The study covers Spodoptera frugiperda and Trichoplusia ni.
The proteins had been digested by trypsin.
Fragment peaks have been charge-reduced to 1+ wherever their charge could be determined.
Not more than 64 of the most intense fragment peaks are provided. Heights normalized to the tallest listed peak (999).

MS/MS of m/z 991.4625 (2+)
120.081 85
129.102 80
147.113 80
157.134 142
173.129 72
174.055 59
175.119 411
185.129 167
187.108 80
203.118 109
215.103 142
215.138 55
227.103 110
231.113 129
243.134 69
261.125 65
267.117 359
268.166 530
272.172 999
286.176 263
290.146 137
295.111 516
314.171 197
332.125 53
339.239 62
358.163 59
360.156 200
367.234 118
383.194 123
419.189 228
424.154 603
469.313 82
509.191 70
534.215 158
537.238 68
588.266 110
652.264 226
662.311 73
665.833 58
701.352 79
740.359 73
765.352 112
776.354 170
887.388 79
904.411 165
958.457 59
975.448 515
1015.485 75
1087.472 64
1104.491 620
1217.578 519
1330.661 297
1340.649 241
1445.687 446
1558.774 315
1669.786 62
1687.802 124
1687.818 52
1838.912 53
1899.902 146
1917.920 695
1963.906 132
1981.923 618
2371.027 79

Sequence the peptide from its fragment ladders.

The precursor has m/z 991.4625 and charge 2+, which gives a neutral mass of 1980.910 Da.

y series read C-terminus first; origin at water plus a proton (19.018):
y1 175.119: +156.101 = R
y2 290.146: +115.027 = D
y3 419.189: +129.043 = E
y4 534.215: +115.026 = D
y5 662.311: +128.096 = K
y6 776.354: +114.043 = N
y7 904.411: +128.057 = Q
y8 975.448: +71.037 = A
y9 1104.491: +129.043 = E
y10 1217.578: +113.087 = L/I
y11 1330.661: +113.083 = L/I
y12 1445.687: +115.026 = D
y13 1558.774: +113.087 = L/I
y14 1687.818: +129.044 = E
MH+ exceeds the last y ion by 294.10, corresponding to a gap that fits F + M(+15.99), or M + Y (order open)

b fragments, read from the N-terminus, starting with one proton (1.007):
b2 295.111: +294.104 = a gap that fits F + M(+15.99), or M + Y (order open)
b3 424.154: +129.043 = E
b4 537.238: +113.084 = L/I
b5 652.264: +115.026 = D
b6 765.352: +113.088 = L/I

From these steps alone: [294.104 Da]ELDLLEAQNKDEDR. L stands for leucine or isoleucine, which have the same mass.

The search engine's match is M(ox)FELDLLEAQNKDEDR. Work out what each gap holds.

M(ox)F weighs 294.104, for the gap of 294.104.
The peptide's calculated mass is 1980.910 Da.

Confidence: 0.99
Marked peaks:
120.081  imm F
175.119  y(1)+
215.138  EL-CO internal
231.113  b(2)-CH4SO+
243.134  EL internal
267.117  a(2)+
290.146  y(2)+
295.111  b(2)+
314.171  LEA internal
358.163  ELD internal
360.156  b(3)-CH4SO+
419.189  y(3)+
424.154  b(3)+
534.215  y(4)+
537.238  b(4)+
588.266  b(5)-CH4SO+
652.264  b(5)+
662.311  y(5)+
665.833  y(11)++
701.352  b(6)-CH4SO+
765.352  b(6)+
776.354  y(6)+
887.388  y(7)-NH3+
904.411  y(7)+
975.448  y(8)+
1087.472  y(9)-NH3+
1104.491  y(9)+
1217.578  y(10)+
1330.661  y(11)+
1445.687  y(12)+
1558.774  y(13)+
1687.818  y(14)+
1981.923  parent+